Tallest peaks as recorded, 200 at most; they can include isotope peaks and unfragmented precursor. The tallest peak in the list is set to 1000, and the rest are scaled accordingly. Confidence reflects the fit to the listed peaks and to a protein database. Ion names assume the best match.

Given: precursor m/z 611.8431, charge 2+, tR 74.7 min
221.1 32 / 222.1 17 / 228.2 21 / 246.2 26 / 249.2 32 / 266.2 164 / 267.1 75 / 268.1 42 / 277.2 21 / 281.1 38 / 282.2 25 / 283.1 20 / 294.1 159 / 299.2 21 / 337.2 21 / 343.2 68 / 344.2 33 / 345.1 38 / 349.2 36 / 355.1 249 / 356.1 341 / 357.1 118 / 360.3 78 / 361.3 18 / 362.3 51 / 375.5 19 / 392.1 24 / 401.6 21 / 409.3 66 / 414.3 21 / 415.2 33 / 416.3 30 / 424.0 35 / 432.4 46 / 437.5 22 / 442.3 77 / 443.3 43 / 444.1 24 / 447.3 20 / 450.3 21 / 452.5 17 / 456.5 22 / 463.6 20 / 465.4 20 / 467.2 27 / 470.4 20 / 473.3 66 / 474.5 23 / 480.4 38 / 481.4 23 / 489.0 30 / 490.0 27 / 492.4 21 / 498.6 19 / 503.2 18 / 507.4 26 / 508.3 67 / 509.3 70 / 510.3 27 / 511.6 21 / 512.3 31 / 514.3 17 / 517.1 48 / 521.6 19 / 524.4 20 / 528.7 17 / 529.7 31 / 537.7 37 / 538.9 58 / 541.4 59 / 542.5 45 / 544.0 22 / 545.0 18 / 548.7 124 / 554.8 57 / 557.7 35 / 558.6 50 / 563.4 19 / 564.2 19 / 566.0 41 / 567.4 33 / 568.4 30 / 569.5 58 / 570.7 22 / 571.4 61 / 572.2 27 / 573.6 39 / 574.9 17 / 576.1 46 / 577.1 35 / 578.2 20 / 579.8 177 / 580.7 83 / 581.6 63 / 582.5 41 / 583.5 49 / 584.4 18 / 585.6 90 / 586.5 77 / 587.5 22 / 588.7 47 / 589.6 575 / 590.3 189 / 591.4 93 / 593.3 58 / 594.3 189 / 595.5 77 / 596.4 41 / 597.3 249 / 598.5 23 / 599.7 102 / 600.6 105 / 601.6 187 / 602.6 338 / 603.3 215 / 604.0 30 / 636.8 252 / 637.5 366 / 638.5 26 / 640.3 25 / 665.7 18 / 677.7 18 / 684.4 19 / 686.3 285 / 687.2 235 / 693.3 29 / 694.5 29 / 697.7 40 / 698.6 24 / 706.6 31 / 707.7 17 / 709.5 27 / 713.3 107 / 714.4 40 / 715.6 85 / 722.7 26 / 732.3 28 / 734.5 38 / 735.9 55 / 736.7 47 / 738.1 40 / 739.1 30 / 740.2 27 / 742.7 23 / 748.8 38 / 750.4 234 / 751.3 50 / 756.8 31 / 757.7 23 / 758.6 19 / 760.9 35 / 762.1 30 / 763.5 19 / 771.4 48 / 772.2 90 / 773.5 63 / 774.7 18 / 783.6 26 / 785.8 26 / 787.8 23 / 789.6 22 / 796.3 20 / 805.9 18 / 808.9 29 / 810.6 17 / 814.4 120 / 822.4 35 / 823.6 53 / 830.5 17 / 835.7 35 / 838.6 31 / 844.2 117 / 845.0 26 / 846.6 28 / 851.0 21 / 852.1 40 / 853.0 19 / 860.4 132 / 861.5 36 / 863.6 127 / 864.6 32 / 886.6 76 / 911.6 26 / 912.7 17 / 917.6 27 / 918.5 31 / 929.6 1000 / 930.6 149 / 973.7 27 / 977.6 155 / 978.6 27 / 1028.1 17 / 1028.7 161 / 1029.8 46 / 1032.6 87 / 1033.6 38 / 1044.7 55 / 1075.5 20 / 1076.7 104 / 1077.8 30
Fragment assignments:
y2: 246.2
y3: 360.3
y4: 473.3
y6: 715.6
y7: 814.4
y8: 929.6
y9: 1028.7
b2: 294.1
b3: 409.3
b4: 508.3
b5: 637.5
b6: 750.4
b7: 863.6
b8: 977.6
b9: 1076.7
a2: 266.2
precursor-H2O++: 602.6
y3 iso1: 361.3
b5 iso1: 638.5
b6 iso1: 751.3
b7 iso1: 864.6
y8 iso1: 930.6
b8 iso1: 978.6
y9 iso1: 1029.8
b9 iso1: 1077.8
Putative IDs:
* (cam)-HVDVEIINVK, about even, 40%
* (cam)-HVDVEILNVK, about even, 40%
* H(cam)VDVEIINVK, less likely, 10%

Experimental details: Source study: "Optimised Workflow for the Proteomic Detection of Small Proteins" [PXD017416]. The material is from Bacillus subtilis subsp. subtilis str. 168. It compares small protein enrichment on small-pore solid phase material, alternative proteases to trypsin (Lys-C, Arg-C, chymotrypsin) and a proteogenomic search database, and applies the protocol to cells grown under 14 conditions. Cells sonicated; optional small-protein enrichment on 8.5 nm pore styrene-divinylbenzene resin; TCEP/iodoacetamide; digestion with trypsin, Lys-C or Arg-C (RapiGest in main experiment); C18 tips; nanoLC C18 20 cm; top20 CID on Orbitrap Elite or top10 HCD on Q Exactive. Conditions of this sample: strain: 168 trp+; material: cells; extract: Lys-C digest; method: LTQ Orbitrap Elite, CID. Enzymatic digestion was performed using trypsin. The method of fragmentation was CID. Fragments were measured at unit resolution, so match them within 0.5 m/z.